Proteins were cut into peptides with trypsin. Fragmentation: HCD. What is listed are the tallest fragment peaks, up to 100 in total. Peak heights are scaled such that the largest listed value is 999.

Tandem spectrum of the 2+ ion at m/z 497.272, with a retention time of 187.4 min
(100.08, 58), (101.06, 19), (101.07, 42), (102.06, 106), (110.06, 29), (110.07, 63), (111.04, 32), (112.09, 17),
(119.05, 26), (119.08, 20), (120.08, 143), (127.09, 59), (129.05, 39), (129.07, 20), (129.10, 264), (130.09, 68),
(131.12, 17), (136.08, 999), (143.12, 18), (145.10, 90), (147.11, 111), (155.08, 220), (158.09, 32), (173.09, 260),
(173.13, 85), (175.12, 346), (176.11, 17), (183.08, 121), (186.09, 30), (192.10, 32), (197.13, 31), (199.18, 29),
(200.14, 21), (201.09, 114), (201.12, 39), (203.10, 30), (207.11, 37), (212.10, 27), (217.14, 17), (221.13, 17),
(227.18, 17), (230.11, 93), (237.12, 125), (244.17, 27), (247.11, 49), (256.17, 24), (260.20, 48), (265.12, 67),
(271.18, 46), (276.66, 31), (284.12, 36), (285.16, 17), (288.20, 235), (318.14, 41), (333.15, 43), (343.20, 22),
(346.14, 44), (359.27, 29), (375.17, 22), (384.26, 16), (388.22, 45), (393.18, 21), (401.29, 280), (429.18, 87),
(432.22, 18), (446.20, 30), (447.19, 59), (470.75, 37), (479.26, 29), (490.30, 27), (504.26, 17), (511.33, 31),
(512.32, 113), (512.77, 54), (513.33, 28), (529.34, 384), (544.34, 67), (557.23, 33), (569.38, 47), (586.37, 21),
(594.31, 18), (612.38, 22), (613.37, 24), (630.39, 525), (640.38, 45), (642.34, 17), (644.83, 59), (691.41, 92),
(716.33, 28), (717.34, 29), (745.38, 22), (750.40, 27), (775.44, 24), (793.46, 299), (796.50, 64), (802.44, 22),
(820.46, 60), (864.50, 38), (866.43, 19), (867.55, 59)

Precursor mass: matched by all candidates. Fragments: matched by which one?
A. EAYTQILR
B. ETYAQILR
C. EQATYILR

A
The number of matched b and y ions is 7 for A, 5 for B and 4 for C.

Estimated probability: 99%
Fragment annotation: {"imm(Y)": 136.08, "y5": 630.39, "y4": 529.34, "y1": 175.12, "y6": 793.46, "y3": 401.29, "a2": 173.09, "y2": 288.20, "int YT-CO": 237.12, "b2-H2O": 183.08, "b2": 201.09, "y4-NH3": 512.32, "a1": 102.06, "int TQ": 230.11, "int YT": 265.12, "b4-H2O": 447.19, "int YT-H2O": 247.11, "y2-NH3": 271.18, "y6-H2O++": 388.22, "b3-H2O": 346.14, "imm(Q)": 101.07, "y1-NH3": 158.09, "y4-H2O": 511.33, "int IL-CO": 199.18, "int TQ-H2O": 212.10, "y5-NH3": 613.37, "y6-H2O": 775.44, "int TQI": 343.20, "y5-H2O": 612.38, "int YTQ-H2O": 375.17, "int YTQ": 393.18, "int IL": 227.18, "imm(R-NH3)": 112.09, "y3-NH3": 384.26}